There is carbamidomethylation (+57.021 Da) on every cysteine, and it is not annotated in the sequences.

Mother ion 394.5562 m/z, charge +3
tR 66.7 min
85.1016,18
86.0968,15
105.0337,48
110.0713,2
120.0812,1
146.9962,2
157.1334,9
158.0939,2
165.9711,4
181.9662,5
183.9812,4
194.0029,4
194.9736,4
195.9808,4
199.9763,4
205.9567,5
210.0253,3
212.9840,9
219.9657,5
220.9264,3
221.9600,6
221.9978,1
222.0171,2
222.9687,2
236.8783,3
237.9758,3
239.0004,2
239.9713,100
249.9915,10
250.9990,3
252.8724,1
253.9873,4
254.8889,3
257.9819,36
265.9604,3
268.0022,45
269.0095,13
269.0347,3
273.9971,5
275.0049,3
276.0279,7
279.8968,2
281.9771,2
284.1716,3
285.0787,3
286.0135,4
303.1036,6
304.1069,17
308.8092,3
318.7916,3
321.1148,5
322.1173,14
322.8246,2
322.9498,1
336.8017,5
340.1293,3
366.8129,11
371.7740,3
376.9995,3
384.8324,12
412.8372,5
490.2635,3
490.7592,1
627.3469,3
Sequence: ALQELTEIHK (confidence 60%); none of these (confidence 40%)
Measured neutral mass: 1180.647 Da
Peak assignments:
85.1016,18 = unknown
86.0968,15 = imm. L/I
105.0337,48 = unknown
110.0713,2 = imm. H
120.0812,1 = unknown
146.9962,2 = unknown
157.1334,9 = a2+
158.0939,2 = unknown
165.9711,4 = unknown
181.9662,5 = unknown
183.9812,4 = unknown
194.0029,4 = unknown
194.9736,4 = unknown
195.9808,4 = unknown
199.9763,4 = unknown
205.9567,5 = unknown
210.0253,3 = unknown
212.9840,9 = unknown
219.9657,5 = unknown
220.9264,3 = unknown
221.9600,6 = unknown
221.9978,1 = unknown
222.0171,2 = unknown
222.9687,2 = unknown
236.8783,3 = unknown
237.9758,3 = unknown
239.0004,2 = unknown
239.9713,100 = unknown
249.9915,10 = unknown
250.9990,3 = unknown
252.8724,1 = unknown
253.9873,4 = unknown
254.8889,3 = unknown
257.9819,36 = unknown
265.9604,3 = unknown
268.0022,45 = unknown
269.0095,13 = unknown
269.0347,3 = unknown
273.9971,5 = unknown
275.0049,3 = unknown
276.0279,7 = unknown
279.8968,2 = unknown
281.9771,2 = unknown
284.1716,3 = y2+
285.0787,3 = unknown
286.0135,4 = unknown
303.1036,6 = unknown
304.1069,17 = unknown
308.8092,3 = unknown
318.7916,3 = unknown
321.1148,5 = unknown
322.1173,14 = unknown
322.8246,2 = unknown
322.9498,1 = unknown
336.8017,5 = unknown
340.1293,3 = unknown
366.8129,11 = unknown
371.7740,3 = unknown
376.9995,3 = unknown
384.8324,12 = unknown
412.8372,5 = unknown
490.2635,3 = y8-H2O++
490.7592,1 = y8-NH3++
627.3469,3 = y5+

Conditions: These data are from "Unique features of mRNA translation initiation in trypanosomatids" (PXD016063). The study's record names Leishmania tarentolae and Trypanosoma cruzi strain CL Brener. Digested with trypsin. Instrument: Q Exactive.